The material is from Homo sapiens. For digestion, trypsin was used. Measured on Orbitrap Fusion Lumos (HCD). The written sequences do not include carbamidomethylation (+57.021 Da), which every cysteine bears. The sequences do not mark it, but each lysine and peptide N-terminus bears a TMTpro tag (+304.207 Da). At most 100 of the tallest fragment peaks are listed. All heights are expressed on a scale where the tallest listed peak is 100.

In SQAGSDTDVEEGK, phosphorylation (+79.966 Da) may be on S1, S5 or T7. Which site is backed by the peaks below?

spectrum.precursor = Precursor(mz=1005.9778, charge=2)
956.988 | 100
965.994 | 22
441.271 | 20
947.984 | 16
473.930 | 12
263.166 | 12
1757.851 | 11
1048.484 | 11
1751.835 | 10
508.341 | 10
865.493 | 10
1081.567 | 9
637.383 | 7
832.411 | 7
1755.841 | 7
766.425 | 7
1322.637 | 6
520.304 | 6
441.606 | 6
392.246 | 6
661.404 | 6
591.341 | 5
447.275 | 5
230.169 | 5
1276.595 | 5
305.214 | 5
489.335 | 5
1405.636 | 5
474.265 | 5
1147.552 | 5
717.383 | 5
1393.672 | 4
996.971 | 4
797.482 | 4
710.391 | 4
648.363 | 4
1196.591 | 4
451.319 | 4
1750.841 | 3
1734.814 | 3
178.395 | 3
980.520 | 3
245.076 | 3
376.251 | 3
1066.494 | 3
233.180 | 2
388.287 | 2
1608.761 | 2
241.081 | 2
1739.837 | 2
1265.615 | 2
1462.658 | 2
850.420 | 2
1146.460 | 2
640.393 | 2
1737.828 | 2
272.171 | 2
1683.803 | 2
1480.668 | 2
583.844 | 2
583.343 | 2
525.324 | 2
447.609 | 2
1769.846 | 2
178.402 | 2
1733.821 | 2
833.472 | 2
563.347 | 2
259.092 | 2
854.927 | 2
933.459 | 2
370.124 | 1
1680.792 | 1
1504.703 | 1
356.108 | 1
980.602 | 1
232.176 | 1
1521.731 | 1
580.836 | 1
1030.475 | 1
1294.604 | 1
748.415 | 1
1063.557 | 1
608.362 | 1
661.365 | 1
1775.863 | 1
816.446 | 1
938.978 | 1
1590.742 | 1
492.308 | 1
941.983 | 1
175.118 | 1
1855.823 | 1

The fragment evidence, y7 at 1081.567 and y8 at 1196.591, agrees with S5 but not with T7. The evidence from b1 at 392.246, b2 at 520.304 and b3 at 591.341 fits S5 and not S1. It sits on S5: SQAGS[+79.9663]DTDVEEGK.

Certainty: 0.98
Labelled peaks:
- 451.319: y1
- 508.341: y2
- 637.383: y3
- 766.425: y4
- 865.493: y5
- 980.520: y6
- 1081.567: y7
- 1196.591: y8
- 392.246: b1
- 520.304: b2
- 591.341: b3
- 648.363: b4
- 1146.460: b8
- 748.415: y4-H2O
- 1063.557: y7-H2O
- 1265.615: y9-H3PO4
- 1322.637: y10-H3PO4
- 1393.672: y11-H3PO4
- 1521.731: y12-H3PO4
- 717.383: b5-H3PO4
- 832.411: b6-H3PO4
- 933.459: b7-H3PO4
- 1048.484: b8-H3PO4
- 1147.552: b9-H3PO4
- 1276.595: b10-H3PO4
- 1405.636: b11-H3PO4
- 1462.658: b12-H3PO4
- 492.308: a2
- 563.347: a3
- 956.988: precursor-H3PO4++
- 996.971: precursor-H2O++
- 241.081: int(EE-H2O)
- 259.092: int(EE)
- 305.214: whole tag